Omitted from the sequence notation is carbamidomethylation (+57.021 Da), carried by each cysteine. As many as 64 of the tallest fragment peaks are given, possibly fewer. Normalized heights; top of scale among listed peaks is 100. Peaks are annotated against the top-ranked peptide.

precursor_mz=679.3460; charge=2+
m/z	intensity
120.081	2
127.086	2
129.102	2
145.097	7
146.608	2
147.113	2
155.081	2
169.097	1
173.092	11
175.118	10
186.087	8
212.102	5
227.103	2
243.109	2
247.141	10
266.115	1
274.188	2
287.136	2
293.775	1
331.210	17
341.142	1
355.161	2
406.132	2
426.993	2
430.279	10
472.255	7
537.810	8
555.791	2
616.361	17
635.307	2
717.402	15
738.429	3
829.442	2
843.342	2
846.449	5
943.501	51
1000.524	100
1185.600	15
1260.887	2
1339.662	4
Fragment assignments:
175.118,y1+ +R
274.188,y2+ +V
331.210,y3+ +G
430.279,y4+ +V
616.361,y5+ +W
717.402,y6+ +T
846.449,y7+ +E
943.501,y8+ +P
472.255,y8++
1000.524,y9+ +G
1185.600,y11+ +GQ
173.092,b2+ +AT
555.791,y10-H2O++
155.081,b2-H2O+
212.102,b3-H2O+
145.097,a2+
186.087,internal GQ
227.103,internal PE
243.109,internal GQG
287.136,internal TGQ
Peptide candidates:
  ATGQGPETWVGVR, confident, 99%
Modified residues: none; Molecular formula: C59H92N18O19; Error: -0.9 ppm; Share of listed intensity explained: 85%; Neutral mass: 1356.677 Da; Residues the ladder does not order: A1-T2, G3-Q4

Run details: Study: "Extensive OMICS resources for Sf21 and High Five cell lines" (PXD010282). The study's record names Spodoptera frugiperda and Trichoplusia ni. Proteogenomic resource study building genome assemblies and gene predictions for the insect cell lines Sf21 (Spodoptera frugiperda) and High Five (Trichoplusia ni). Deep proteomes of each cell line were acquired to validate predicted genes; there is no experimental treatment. Experimental condition: strain: High Five; material: cells; extract: tryptic peptides, high pH reversed-phase prefractionated; method: MaxQuant Andromeda peak list, HCD FTMS. Protein cleavage by trypsin. The peak lists were processed by MaxQuant, which moves fragments of known charge to their 1+ m/z.